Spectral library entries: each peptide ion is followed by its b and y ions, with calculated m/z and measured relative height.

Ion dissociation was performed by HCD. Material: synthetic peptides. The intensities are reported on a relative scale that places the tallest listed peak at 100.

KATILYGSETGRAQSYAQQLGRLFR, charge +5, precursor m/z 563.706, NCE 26
175.119 = 3 "y1"
200.139 = 1 "b2"
301.187 = 1 "b3"
345.713 = 2 "b6++"
374.224 = 3 "b7++"
414.271 = 25 "b4"
417.740 = 1 "b8++"
445.272 = 1 "y7++"
513.279 = 9 "y13+++"
527.355 = 58 "b5"
544.820 = 12 "y9++"
584.320 = 32 "y15+++"
618.003 = 81 "y16+++"
626.352 = 3 "y10++"
661.017 = 45 "y17+++"
669.867 = 6 "y11++"
690.028 = 41 "y18+++"
709.035 = 100 "y19+++"
747.440 = 9 "b7"
763.389 = 24 "y20+++"
782.410 = 2 "b15++"
834.472 = 3 "b8"
963.515 = 1 "b9"

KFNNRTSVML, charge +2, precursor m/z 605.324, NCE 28
132.102 = 12 "y1"
263.142 = 41 "y2"
276.171 = 8 "b2"
362.211 = 2 "y3"
381.206 = 2 "b6++"
390.214 = 2 "b3"
410.721 = 2 "y7++"
424.722 = 17 "b7++"
474.257 = 77 "b8++"
539.777 = 100 "b9++"
660.358 = 5 "b5"
706.392 = 3 "y6"
761.405 = 3 "b6"
820.435 = 10 "y7"
848.437 = 8 "b7"
934.477 = 52 "y8"
947.506 = 38 "b8"
1078.546 = 11 "b9"
1081.546 = 68 "y9"

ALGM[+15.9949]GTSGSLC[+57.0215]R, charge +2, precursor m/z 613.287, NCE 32
175.119 = 7 "y1"
185.128 = 18 "b2"
242.150 = 25 "b3"
335.150 = 10 "y2"
340.163 = 2 "y6++"
389.185 = 7 "b4"
448.234 = 7 "y3"
492.716 = 6 "y9++"
521.226 = 6 "y10++"
535.266 = 9 "y4"
577.768 = 5 "y11++"
592.287 = 34 "y5"
679.319 = 57 "y6"
780.367 = 25 "y7"
837.388 = 100 "y8"
984.424 = 7 "y9"
1041.445 = 36 "y10"

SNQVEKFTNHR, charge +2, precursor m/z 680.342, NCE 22
175.119 = 58 "y1"
312.178 = 18 "y2"
330.141 = 61 "b3"
426.221 = 18 "y3"
429.209 = 55 "b4"
515.775 = 15 "y8++"
527.268 = 39 "y4"
558.252 = 45 "b5"
579.804 = 52 "y9++"
674.337 = 100 "y5"
802.432 = 61 "y6"
833.415 = 27 "b7"
931.474 = 100 "y7"
934.463 = 12 "b8"
1030.543 = 30 "y8"
1185.565 = 48 "b10"

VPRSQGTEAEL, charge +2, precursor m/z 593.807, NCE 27
132.102 = 27 "y1"
197.128 = 7 "b2"
261.145 = 16 "y2"
332.182 = 8 "y3"
353.230 = 4 "b3"
363.698 = 3 "b7++"
428.220 = 35 "b8++"
461.224 = 4 "y4"
463.738 = 53 "b9++"
528.259 = 87 "b10++"
544.273 = 14 "y10++"
568.320 = 13 "b5"
625.342 = 6 "b6"
726.389 = 19 "b7"
834.384 = 2 "y8"
855.432 = 65 "b8"
926.469 = 100 "b9"
990.485 = 3 "y9"
1055.512 = 57 "b10"
1087.538 = 9 "y10"

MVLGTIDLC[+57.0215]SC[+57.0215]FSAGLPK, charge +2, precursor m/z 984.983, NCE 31
147.113 = 7 "y1"
231.116 = 94 "b2"
244.166 = 100 "y2"
344.200 = 18 "b3"
357.250 = 14 "y3"
401.222 = 5 "b4"
414.271 = 31 "y4"
485.308 = 16 "y5"
502.269 = 12 "b5"
572.340 = 21 "y6"
719.409 = 17 "y7"
730.380 = 16 "b7"
879.439 = 23 "y8"
966.471 = 58 "y9"
1126.502 = 79 "y10"
1239.586 = 36 "y11"
1354.613 = 98 "y12"
1467.697 = 32 "y13"
1568.745 = 5 "y14"
1625.766 = 21 "y15"

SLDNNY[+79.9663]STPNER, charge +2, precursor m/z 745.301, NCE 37
175.119 = 18 "y1"
201.123 = 14 "b2"
304.162 = 6 "y2"
316.150 = 7 "b3"
418.204 = 6 "y3"
430.193 = 2 "b4"
515.257 = 100 "y4"
544.236 = 1 "b5"
616.305 = 24 "y5"
703.337 = 56 "y6"
946.367 = 21 "y7"
1060.410 = 12 "y8"
1174.453 = 7 "y9"
1289.479 = 8 "y10"

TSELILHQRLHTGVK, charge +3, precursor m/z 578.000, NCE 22
189.087 = 25 "b2"
318.130 = 12 "b3"
431.214 = 12 "b4"
538.310 = 38 "y9++"
594.852 = 50 "y10++"
651.394 = 62 "y11++"
707.936 = 50 "y12++"
772.457 = 100 "y13++"
793.444 = 12 "b14++"
815.973 = 25 "y14++"

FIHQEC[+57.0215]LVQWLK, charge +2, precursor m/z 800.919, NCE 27
147.113 = 6 "y1"
260.197 = 7 "y2"
261.160 = 1 "b2"
398.219 = 22 "b3"
446.276 = 9 "y3"
514.255 = 2 "b8++"
526.277 = 7 "b4"
574.335 = 9 "y4"
578.284 = 3 "b9++"
602.313 = 2 "y9++"
655.320 = 5 "b5"
670.843 = 100 "y10++"
673.403 = 4 "y5"
727.385 = 6 "y11++"
727.866 = 4 "b11++"
786.487 = 2 "y6"
815.350 = 2 "b6"
928.435 = 6 "b7"
946.518 = 7 "y7"
1027.503 = 8 "b8"
1075.560 = 15 "y8"
1155.562 = 11 "b9"
1203.619 = 19 "y9"
1340.678 = 6 "y10"
1341.641 = 8 "b10"
1454.725 = 3 "b11"